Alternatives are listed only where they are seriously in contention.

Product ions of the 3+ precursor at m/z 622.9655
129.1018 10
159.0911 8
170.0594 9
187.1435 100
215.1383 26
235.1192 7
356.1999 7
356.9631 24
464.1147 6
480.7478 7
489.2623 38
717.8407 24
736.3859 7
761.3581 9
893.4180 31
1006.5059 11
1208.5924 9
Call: TIMSPEMAISETGDEKK (good, 90%)
Elemental formula: C77H131N19O30S2 | Theoretical neutral mass: 1865.8751 Da | Precursor error: -0.2 ppm | Matched intensity: 66% | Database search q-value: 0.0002 | Source protein: Nucleolar pre-ribosomal-associated protein 2 (URB2, P47108) | Position in protein: 689-705 | Organism: Saccharomyces cerevisiae | Precursor neutral mass: 1865.875 Da
Peak identities:
893.4180: y8
1006.5059: y9
1208.5924: y11
717.8407: y13 2+
761.3581: y14 2+
215.1383: b2
129.1018: y1-H2O
187.1435: a2

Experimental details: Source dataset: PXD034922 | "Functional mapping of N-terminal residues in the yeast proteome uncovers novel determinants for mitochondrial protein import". Material from Saccharomyces cerevisiae was analysed. IgG affinity purification of protein A-tagged NAT subunits with ribosomes; overnight trypsin digestion; nanoLC C18 50 cm column, 98 min gradient; Q Exactive Plus, positive mode, Top20 data-dependent HCD. Conditions of this sample: strain: BY4741; material: cells; genotype: NAT3-protein A tagged; treatment: bait Nat3p (NatB); extract: IgG affinity purification of translating ribosomes (sel-TRAP). Digestion protease: trypsin. Acquired with HCD fragmentation.